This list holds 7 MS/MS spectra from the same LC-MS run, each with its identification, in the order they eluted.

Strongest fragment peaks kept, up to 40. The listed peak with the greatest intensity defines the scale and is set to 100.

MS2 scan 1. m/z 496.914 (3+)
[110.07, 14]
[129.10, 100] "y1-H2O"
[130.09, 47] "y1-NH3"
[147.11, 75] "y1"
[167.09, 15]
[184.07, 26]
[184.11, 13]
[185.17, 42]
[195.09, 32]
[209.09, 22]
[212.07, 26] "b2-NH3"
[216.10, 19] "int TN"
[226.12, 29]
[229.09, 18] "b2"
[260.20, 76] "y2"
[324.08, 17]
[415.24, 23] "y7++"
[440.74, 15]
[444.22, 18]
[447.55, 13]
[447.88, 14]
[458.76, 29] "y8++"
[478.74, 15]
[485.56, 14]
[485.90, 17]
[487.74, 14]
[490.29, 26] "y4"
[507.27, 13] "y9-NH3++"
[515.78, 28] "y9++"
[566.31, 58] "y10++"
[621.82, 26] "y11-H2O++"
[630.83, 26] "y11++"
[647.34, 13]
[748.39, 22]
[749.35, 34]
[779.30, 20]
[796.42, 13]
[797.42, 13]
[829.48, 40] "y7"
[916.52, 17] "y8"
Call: NNETNSPNKTELK
Confidence: 0.99
Modified residues: none | Protein: Heat shock protein 110 (PF3D7_0708800, Q8IC01) | Location: 584-596

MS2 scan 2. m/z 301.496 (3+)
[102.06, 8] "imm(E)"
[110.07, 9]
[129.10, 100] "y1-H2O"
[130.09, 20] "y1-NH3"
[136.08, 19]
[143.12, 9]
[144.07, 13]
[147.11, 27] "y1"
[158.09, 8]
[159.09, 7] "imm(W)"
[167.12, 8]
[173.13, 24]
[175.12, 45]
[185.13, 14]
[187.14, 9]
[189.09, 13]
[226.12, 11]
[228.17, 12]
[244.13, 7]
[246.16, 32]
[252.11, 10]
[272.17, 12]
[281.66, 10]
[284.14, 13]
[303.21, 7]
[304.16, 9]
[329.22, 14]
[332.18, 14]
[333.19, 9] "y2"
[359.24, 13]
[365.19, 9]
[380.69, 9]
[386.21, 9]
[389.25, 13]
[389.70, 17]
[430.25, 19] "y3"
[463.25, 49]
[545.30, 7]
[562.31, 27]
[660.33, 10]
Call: TNEKPWK
Confidence: 0.90
Modified residues: none | Protein: Thioredoxin-like mero protein (PF3D7_1104400, Q8IIV8) | Location: 267-273

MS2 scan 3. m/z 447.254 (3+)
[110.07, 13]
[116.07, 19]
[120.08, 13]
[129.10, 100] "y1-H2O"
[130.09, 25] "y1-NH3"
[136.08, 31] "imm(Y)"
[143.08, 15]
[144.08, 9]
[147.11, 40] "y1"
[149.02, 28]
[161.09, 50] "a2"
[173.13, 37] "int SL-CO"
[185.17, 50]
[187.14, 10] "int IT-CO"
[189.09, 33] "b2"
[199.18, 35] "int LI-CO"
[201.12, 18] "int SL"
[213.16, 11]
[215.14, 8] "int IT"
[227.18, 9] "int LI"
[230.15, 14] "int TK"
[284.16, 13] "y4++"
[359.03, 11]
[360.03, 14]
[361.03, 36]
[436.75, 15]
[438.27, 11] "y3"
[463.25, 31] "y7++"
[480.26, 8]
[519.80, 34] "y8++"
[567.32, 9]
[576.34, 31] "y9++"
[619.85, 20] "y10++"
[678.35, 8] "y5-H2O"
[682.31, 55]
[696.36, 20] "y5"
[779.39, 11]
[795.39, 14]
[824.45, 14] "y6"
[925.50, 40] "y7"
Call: TSLITKEEYKK
Confidence: 0.99
Modified residues: none | Protein: 60 kDa chaperonin (PF3D7_1232100, Q8I0V3) | Location: 406-416

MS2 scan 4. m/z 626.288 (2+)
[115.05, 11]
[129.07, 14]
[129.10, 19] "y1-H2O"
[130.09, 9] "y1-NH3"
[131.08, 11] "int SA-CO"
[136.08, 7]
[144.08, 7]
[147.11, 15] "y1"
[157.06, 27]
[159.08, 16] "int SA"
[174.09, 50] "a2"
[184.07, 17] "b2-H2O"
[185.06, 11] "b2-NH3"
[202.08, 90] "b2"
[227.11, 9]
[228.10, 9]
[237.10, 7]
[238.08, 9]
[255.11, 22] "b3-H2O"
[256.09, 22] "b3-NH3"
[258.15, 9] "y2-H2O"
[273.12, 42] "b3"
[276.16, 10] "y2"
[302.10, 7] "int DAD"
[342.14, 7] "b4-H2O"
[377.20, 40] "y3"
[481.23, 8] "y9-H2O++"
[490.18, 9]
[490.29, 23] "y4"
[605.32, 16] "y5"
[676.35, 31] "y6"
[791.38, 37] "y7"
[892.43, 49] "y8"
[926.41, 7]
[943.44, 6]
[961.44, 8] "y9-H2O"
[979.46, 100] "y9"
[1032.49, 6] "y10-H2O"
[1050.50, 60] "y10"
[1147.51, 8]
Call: NSASTDADITEK
Confidence: 0.99
Modified residues: none | Protein: 60S ribosomal protein L3 (PF3D7_1027800, Q8IJC6) | Location: 289-300

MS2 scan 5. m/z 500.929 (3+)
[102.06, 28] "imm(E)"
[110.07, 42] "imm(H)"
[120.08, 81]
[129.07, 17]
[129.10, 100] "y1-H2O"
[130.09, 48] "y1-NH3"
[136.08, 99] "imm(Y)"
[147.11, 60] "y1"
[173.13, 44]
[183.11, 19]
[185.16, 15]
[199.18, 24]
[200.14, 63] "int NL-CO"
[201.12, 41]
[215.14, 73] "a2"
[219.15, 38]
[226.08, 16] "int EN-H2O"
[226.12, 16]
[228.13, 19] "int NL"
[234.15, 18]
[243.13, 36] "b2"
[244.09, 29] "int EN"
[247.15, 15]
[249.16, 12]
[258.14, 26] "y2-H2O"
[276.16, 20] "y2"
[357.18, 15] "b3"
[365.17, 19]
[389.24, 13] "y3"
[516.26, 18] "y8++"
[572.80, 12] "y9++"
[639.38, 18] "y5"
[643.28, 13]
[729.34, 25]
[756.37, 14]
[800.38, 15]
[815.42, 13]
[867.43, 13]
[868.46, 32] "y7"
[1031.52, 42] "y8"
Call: IENLYNDHLIEK
Confidence: 0.99
Modified residues: none | Protein: FAD synthase (PF3D7_1015000, Q8IJP5) | Location: 22-33

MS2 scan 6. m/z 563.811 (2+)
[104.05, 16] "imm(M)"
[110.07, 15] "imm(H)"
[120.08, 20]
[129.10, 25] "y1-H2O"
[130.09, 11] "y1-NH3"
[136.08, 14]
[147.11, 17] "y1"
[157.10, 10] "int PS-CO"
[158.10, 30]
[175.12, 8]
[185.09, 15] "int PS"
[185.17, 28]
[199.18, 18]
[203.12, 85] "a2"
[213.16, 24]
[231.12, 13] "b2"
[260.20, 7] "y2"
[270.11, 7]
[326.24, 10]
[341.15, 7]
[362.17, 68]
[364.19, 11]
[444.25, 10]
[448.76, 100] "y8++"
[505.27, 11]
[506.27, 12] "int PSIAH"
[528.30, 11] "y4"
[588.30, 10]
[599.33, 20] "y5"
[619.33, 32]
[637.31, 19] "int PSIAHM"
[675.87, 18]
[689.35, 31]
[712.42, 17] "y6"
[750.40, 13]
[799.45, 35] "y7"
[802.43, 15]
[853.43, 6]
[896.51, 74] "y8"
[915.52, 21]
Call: MVPSIAHMLK
Confidence: 0.99
Modified residues: none | Protein: Mitochondrial phosphate carrier protein (PF3D7_1202200, Q8I623) | Location: 167-176

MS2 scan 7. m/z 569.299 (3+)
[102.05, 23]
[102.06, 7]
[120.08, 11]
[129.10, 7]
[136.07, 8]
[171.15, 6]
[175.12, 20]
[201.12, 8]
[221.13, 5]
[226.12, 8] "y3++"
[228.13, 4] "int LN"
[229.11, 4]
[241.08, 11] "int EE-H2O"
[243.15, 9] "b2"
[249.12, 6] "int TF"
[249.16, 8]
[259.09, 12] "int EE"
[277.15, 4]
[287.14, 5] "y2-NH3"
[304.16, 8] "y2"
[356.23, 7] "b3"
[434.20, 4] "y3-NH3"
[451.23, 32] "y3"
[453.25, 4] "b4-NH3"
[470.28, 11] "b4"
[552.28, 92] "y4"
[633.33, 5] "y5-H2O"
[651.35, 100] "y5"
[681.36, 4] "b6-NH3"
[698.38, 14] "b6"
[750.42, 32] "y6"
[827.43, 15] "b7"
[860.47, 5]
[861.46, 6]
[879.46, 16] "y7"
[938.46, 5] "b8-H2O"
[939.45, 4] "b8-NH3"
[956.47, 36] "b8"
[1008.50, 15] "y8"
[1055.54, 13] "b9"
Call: NKLNVEEEVVTFER
Confidence: 0.99
Modified residues: none | Protein: Exported protein family 1 (PF3D7_0114000, B9ZSJ2) | Location: 258-271

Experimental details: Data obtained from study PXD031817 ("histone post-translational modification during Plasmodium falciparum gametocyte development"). The sample originates from Plasmodium falciparum 3D7. The study characterizes histone post-translational modifications in Plasmodium falciparum gametocytes across development. Histones were extracted from early (day 4, stage II), middle (day 8, stage III-IV) and late (day 12, stage V) gametocytes and analysed by mass spectrometry. Experimental condition: strain: 3D7; material: gametocytes; extract: acid-extracted histones, in-gel digest. Protease for the digest: trypsin. Recorded on Q Exactive Plus.